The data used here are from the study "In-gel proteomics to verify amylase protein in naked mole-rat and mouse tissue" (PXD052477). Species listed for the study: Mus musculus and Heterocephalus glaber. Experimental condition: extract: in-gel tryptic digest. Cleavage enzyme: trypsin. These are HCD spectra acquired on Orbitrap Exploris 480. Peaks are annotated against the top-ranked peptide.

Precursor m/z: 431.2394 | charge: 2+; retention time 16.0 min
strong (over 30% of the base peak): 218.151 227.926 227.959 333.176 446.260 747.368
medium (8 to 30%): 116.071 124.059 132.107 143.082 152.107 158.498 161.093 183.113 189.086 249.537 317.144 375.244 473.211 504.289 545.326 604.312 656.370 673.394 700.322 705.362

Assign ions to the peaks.
218.151 y2+ | 333.176 y3+ | 446.260 y4+ | 545.326 y5+ | 673.394 y6+ | 189.086 b2+ | 317.144 b3+ | 161.093 a2+

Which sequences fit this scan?
STQVIDAK
Reliability: firm, 99%

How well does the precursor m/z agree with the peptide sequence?
Calculated m/z: 431.2374; error: +4.5 ppm.